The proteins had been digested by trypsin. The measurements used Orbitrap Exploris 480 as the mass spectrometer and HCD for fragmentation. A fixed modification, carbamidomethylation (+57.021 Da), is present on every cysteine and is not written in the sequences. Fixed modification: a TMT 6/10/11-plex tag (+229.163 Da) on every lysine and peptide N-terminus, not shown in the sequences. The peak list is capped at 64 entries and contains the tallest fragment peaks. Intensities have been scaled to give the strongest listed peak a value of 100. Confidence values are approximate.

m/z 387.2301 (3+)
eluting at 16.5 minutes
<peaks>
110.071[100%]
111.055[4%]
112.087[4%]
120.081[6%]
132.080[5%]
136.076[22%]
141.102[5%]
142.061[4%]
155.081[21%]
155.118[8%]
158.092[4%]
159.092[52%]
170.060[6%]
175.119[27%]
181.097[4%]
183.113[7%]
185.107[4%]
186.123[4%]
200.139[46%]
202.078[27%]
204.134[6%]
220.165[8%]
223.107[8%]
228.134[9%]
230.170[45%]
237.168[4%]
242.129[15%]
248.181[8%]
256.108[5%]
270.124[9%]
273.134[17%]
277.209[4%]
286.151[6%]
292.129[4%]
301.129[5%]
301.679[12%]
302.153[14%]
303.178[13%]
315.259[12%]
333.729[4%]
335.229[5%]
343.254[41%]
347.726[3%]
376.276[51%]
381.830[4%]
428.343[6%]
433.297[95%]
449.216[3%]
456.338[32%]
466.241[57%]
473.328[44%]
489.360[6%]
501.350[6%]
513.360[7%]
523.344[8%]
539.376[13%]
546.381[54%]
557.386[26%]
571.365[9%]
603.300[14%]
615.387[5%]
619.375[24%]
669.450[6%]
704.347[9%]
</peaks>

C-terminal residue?
It is arginine (R).

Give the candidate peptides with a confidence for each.
LITHYQR, probability 99%

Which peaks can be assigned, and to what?
y1 +R 175.119, y2 +Q 303.178, y3 +Y 466.241, y4 +H 603.300, y4^2+ 302.153, y5 +T 704.347, b1 +L 343.254, b2 +I 456.338, b3 +T 557.386, b4^2+ +H 347.726, y1-NH3 158.092, y2-NH3 286.151, y3-NH3 449.216, b3-H2O 539.376, a1 315.259, a2 428.343, immonium H 110.071, immonium R-NH3 112.087, immonium Y 136.076, cleaved tag 230.170

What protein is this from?
Fe-S cluster assembly ATPase SufC (sufC, A0A1Z3W6I3, Chryseobacterium indologenes), residues 201 to 207 (not unique: other genes encoding it, 2).

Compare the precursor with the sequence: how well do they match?
The m/z should be 387.2310 in theory, so the error is -2.4 ppm.

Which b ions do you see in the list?
b1, b2, b3 and b4.

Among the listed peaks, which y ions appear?
y1, y2, y3, y4 and y5.